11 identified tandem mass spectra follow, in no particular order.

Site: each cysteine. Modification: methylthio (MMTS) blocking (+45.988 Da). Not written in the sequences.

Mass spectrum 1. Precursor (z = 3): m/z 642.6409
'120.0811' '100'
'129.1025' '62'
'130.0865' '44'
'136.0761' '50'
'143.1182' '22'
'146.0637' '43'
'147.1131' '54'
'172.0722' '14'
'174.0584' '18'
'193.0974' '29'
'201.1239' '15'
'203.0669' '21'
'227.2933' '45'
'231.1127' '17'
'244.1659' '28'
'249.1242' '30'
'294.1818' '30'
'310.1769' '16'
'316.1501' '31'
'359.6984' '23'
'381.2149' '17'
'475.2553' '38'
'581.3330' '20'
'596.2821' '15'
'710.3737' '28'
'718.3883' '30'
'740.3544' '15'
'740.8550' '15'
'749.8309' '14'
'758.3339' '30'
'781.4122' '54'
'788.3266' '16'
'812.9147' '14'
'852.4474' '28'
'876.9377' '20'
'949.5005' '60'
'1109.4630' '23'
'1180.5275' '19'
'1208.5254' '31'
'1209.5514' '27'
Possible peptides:
1. (ac)-MEDDRVFSSVHSTVFK: 90%
Annotated peaks: {"imm F": 120.08, "y1-18": 129.10, "y1": 147.11, "y1-17": 130.09, "a1": 146.06, "b10": 1208.53, "y2": 294.18, "y6": 718.39, "b13-18^2": 758.33, "b9": 1109.46, "y6^2": 359.70, "y15^2": 876.94, "y5": 581.33, "a10": 1180.53, "b1": 174.06, "b6": 788.33}

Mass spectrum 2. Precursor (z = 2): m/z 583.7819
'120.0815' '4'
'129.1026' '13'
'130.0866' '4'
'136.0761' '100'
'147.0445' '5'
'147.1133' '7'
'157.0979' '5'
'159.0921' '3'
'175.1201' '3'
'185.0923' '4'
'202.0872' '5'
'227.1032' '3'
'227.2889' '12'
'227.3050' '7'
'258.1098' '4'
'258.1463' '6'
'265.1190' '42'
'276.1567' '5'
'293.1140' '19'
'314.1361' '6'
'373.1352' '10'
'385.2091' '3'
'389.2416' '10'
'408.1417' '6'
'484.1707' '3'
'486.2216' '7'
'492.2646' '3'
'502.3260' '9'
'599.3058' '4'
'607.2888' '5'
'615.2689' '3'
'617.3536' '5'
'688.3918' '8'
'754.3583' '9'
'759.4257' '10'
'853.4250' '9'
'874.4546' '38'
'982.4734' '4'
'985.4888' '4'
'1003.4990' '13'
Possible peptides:
1. YEDAADLLEK: 99%
Annotated peaks: {"imm Y": 136.08, "a2": 265.12, "y8": 874.45, "b2": 293.11, "y1-18": 129.10, "y9": 1003.50, "y3": 389.24, "int. DAAD": 373.14, "y7": 759.43, "y4": 502.33, "y6": 688.39, "y1": 147.11, "b3": 408.14, "y2-18": 258.15, "y2": 276.16, "y5": 617.35, "y9-18": 985.49, "y1-17": 130.09, "int. DAA": 258.11}

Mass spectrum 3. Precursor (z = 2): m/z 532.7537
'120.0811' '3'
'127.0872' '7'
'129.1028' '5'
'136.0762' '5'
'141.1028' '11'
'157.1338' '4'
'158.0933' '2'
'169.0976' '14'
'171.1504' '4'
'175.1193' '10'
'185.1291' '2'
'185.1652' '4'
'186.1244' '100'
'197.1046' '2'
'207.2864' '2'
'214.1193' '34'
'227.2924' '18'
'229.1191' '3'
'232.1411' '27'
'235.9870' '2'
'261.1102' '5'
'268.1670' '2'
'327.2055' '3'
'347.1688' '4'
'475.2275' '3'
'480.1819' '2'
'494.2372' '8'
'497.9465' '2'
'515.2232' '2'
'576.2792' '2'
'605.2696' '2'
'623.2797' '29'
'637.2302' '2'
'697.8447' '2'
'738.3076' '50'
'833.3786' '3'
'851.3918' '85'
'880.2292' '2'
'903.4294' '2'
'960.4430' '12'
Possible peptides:
1. NVIDEFDGR: 99%
Annotated peaks: {"a2": 186.12, "y7": 851.39, "y6": 738.31, "b2": 214.12, "y5": 623.28, "y2": 232.14, "y1": 175.12, "y4": 494.24, "y3": 347.17, "b3": 327.21, "int. ID": 229.12, "imm F": 120.08, "y5-18": 605.27, "y1-17": 158.09}

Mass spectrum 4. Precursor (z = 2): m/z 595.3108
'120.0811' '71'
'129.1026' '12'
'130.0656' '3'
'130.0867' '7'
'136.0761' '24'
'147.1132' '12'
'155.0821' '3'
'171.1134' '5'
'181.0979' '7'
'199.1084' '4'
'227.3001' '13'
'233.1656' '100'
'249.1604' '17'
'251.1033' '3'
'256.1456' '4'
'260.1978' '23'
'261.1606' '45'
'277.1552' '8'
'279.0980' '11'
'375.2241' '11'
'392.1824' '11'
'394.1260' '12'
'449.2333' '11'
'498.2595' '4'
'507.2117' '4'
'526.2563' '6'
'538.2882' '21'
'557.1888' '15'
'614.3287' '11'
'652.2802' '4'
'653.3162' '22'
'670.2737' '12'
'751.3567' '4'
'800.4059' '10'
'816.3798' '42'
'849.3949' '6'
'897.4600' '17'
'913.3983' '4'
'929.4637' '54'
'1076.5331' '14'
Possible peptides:
1. LFLYDYDLK: 99%
Annotated peaks: {"a2": 233.17, "imm F": 120.08, "y7": 929.46, "b2": 261.16, "y6": 816.38, "imm Y": 136.08, "y2": 260.20, "y5": 653.32, "y4": 538.29, "int. LY-28": 249.16, "int. YDYD": 557.19, "y8": 1076.53, "y1": 147.11, "y1-18": 129.10, "int. DYD": 394.13, "int. LYD": 392.18, "y3": 375.22, "int. YD": 279.10, "int. LY": 277.16, "y1-17": 130.09, "int. DYDL": 507.21, "int. YD-28": 251.10}

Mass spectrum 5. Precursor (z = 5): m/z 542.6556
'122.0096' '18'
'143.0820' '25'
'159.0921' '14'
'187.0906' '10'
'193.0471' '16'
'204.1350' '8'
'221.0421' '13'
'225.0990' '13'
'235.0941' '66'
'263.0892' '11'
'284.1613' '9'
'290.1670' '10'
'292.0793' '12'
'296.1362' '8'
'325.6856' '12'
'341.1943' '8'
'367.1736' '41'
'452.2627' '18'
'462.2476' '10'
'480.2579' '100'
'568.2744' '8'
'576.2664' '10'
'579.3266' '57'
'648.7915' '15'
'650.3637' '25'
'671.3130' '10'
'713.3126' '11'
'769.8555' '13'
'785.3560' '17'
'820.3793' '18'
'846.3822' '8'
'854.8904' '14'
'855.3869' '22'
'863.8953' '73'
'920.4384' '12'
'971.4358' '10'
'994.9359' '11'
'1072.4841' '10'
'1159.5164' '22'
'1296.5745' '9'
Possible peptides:
1. HSAALVAACISTIEHSTWNESNHGK: 99%
Annotated peaks: {"b5": 480.26, "y15^2": 863.90, "int. CI-28": 235.09, "b6": 579.33, "b4": 367.17, "int. AA": 143.08, "b7": 650.36, "y10": 1159.52, "y15-17^2": 855.39, "a5": 452.26, "y14^2": 820.38, "y7": 785.36, "int. AC-28": 193.05, "y11^2": 648.79, "y15-18^2": 854.89, "imm W": 159.09, "b2": 225.10, "y13^2": 769.86, "int. AC": 221.04, "y16^2": 920.44, "int. AAC": 292.08, "b7^2": 325.69, "y12^2": 713.31, "y17^2": 994.94, "int. CI": 263.09, "y9": 1072.48, "y8": 971.44, "b6^2": 290.17, "y6": 671.31, "b5-18": 462.25, "y15^3": 576.27, "y11": 1296.57, "y3": 341.19, "y2": 204.14, "b3": 296.14}

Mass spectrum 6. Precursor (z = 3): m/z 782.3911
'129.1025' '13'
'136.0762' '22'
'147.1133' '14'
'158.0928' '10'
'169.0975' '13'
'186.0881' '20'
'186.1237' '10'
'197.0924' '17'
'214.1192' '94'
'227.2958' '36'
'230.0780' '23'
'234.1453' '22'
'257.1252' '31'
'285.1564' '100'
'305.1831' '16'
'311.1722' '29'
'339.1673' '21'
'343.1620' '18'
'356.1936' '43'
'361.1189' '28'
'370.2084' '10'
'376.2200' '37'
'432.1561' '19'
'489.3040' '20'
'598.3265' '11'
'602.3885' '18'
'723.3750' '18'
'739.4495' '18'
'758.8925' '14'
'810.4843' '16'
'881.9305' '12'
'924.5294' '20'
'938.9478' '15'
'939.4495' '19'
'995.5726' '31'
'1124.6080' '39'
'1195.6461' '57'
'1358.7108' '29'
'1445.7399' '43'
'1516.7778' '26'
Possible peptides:
1. VNAAINDMASYAEANAHLIAASK: 99%
Annotated peaks: {"b3": 285.16, "b2": 214.12, "y12": 1195.65, "b4": 356.19, "y14": 1445.74, "y11": 1124.61, "y4": 376.22, "int. NAA": 257.13, "y10": 995.57, "y13": 1358.71, "int. NDM": 361.12, "y15": 1516.78, "int. ND": 230.08, "y2": 234.15, "imm Y": 136.08, "b4-17": 339.17, "y5": 489.30, "y9": 924.53, "int. NA": 186.09, "y18^2 iso1": 939.45, "int. NDMA": 432.16, "y6": 602.39, "y7": 739.45, "y14^2": 723.38, "int. IND": 343.16, "b2-17": 197.09, "y3": 305.18, "y8": 810.48, "y18^2": 938.95, "y1": 147.11, "y15^2": 758.89, "y1-18": 129.10, "y17^2": 881.93, "y12^2": 598.33, "int. NAAI": 370.21, "a2": 186.12, "int. NA-28": 158.09}

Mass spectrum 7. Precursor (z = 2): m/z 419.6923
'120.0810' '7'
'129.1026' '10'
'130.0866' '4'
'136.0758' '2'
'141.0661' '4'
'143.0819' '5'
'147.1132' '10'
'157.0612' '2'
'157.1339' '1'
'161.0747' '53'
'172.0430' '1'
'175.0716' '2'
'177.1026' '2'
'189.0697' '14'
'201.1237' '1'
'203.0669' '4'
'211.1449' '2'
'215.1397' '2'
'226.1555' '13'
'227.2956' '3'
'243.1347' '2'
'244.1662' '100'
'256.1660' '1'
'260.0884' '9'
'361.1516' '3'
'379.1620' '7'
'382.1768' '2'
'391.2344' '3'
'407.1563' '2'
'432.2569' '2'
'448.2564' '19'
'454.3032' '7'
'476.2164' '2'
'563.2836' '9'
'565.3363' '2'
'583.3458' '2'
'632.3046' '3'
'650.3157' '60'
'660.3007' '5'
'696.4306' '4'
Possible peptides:
1. GMSDGFPK: 99%
Annotated peaks: {"y2": 244.17, "y6": 650.32, "a2": 161.07, "y4": 448.26, "b2": 189.07, "y2-18": 226.16, "y1": 147.11, "y1-18": 129.10, "y5": 563.28, "int. SDG": 260.09, "imm F": 120.08, "int. SD": 203.07, "y1-17": 130.09, "y6-18": 632.30, "y3": 391.23, "int. SDGF": 407.16, "y7-18^2": 382.18, "int. SD-28": 175.07}

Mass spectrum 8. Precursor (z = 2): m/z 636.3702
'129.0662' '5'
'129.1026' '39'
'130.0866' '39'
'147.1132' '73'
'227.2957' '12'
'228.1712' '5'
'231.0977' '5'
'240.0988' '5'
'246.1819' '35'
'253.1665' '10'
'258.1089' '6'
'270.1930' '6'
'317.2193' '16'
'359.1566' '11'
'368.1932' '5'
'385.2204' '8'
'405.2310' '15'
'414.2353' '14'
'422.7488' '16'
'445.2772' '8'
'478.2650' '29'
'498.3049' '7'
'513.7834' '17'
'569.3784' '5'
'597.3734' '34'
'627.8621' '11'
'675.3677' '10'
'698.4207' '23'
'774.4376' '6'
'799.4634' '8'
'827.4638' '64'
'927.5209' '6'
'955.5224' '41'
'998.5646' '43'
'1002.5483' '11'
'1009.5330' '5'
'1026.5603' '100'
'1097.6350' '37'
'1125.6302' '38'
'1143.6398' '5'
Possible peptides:
1. LRDIVTEQAVK: 99%
Annotated peaks: {"b9": 1026.56, "y1": 147.11, "b7": 827.46, "a9": 998.56, "b8": 955.52, "y1-17": 130.09, "y1-18": 129.10, "b10": 1125.63, "a10": 1097.64, "y2": 246.18, "b5": 597.37, "b8^2": 478.27, "b6": 698.42, "b9^2": 513.78, "y3": 317.22, "b7-18^2": 405.23, "b7^2": 414.24, "int. TEQ": 359.16, "y9": 1002.55, "precursor-17^2": 627.86, "y6": 675.37, "b2-17": 253.17, "y4": 445.28, "a7": 799.46, "b3": 385.22, "b4": 498.30, "y7": 774.44, "int. EQ": 258.11, "b2": 270.19, "a5": 569.38, "b3-17": 368.19, "y2-18": 228.17, "b9-17": 1009.53, "int. TE": 231.10, "int. EQ-18": 240.10}

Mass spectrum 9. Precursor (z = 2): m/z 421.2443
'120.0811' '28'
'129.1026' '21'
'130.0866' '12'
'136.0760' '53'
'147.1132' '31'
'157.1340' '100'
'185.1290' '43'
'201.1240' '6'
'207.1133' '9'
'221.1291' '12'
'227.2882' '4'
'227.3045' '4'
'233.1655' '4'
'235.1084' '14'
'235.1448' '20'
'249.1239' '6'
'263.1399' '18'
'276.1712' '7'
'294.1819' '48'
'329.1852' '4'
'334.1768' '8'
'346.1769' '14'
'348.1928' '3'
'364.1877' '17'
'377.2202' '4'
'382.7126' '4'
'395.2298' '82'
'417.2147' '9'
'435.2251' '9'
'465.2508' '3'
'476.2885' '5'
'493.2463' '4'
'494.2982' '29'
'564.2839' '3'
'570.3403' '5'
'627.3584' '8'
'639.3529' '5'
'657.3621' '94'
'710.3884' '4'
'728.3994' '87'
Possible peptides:
1. LAYVTFK: 99%
Annotated peaks: {"a2": 157.13, "y5": 657.36, "y6": 728.40, "y3": 395.23, "imm Y": 136.08, "y2": 294.18, "b2": 185.13, "y1": 147.11, "y4": 494.30, "imm F": 120.08, "y1-18": 129.10, "int. YV-28": 235.14, "int. YV": 263.14, "int. YVT": 364.19, "int. AY": 235.11, "int. YVT-18": 346.18, "int. TF-28": 221.13, "y1-17": 130.09, "int. AY-28": 207.11, "int. AYVT": 435.23, "int. AYV": 334.18, "y2-18": 276.17, "int. VT": 201.12, "int. TF": 249.12, "y4-18": 476.29, "y5-18": 639.35, "y3-18": 377.22, "y6-18": 710.39, "y5^2": 329.19, "b3": 348.19}

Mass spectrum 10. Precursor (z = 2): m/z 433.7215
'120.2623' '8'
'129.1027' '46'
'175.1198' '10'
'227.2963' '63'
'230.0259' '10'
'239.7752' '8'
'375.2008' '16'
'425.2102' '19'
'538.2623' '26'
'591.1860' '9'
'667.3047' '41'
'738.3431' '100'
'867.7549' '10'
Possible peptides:
1. KAEYAER: 99%
Annotated peaks: {"y6": 738.34, "y5": 667.30, "y4": 538.26, "precursor-17^2": 425.21, "y3": 375.20, "y1": 175.12}

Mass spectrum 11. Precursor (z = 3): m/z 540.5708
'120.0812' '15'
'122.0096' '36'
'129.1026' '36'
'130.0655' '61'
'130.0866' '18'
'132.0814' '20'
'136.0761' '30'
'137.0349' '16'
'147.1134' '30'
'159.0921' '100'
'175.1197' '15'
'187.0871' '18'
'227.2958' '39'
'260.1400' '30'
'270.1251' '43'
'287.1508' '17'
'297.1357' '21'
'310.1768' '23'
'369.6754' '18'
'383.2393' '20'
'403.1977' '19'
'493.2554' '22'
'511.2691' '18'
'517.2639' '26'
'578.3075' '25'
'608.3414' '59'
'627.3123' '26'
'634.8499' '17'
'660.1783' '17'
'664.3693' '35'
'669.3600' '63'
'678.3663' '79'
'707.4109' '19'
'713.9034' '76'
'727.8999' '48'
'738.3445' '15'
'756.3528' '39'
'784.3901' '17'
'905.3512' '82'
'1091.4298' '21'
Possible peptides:
1. QWLTWCEEDHVK: 99%
Annotated peaks: {"imm W": 159.09, "y7": 905.35, "y6": 756.35, "y1-18": 129.10, "y1": 147.11, "y5": 627.31, "y8": 1091.43, "b2-18": 297.14, "y3": 383.24, "y1-17": 130.09, "b4-18": 511.27, "y6-18^2": 369.68, "a2": 287.15, "y6-18": 738.34}

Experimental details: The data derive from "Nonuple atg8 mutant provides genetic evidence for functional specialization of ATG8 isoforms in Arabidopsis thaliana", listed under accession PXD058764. Material from Arabidopsis thaliana was analysed. Recorded for this sample: strain: Col-0; material: seedlings, 7-day-old; extract: streptavidin pull-down of biotinylated proteins, on-bead trypsin digest. The protease used was trypsin. Mass spectrometer: Orbitrap Exploris 480. Fragmentation method: HCD.